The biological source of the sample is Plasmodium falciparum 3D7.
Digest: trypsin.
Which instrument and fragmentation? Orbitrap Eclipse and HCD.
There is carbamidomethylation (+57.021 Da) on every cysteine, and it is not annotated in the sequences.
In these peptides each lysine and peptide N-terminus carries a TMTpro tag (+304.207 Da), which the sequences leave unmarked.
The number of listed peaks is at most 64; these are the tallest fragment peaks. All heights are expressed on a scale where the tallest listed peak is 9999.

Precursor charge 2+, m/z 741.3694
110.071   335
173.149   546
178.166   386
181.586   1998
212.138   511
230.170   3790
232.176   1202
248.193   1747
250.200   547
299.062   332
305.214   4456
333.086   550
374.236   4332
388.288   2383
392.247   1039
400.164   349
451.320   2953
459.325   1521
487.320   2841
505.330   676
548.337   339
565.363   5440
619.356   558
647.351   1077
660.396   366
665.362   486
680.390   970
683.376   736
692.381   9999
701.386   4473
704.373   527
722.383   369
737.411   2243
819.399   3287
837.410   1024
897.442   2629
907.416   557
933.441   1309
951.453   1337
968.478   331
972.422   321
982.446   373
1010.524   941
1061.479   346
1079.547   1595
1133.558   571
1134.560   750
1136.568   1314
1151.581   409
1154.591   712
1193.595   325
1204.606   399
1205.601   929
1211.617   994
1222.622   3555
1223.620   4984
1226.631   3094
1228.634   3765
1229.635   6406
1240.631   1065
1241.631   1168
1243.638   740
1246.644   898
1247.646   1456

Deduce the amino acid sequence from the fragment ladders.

Neutral mass 1480.724 Da (precursor m/z 741.3694, 2+).

y ions: C-terminus first, starting mass water plus a proton (19.018):
y1 451.320: +432.302 = K(+304.21)
y2 565.363: +114.043 = N
y3 680.390: +115.027 = D
y4 737.411: +57.021 = G
y5 897.442: +160.031 = C(+57.02)
y6 1010.524: +113.082 = L/I
MH+ minus the last y ion: 471.21 = S(+79.97) with the terminal +304.21

Matched to S[+79.9663]ICGDNK, 1480.724 Da calc. Note that the steps do not separate L from I.

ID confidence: 99%
What each peak is: 305.214 is tag ion, 333.086 is int CGD, 451.320 is y1, 487.320 is b2-H3PO4, 548.337 is y2-NH3, 565.363 is y2, 647.351 is b3-H3PO4, 680.390 is y3, 692.381 is precursor-H3PO4^2, 704.373 is b4-H3PO4, 737.411 is y4, 819.399 is b5-H3PO4, 897.442 is y5, 933.441 is b6-H3PO4, 1010.524 is y6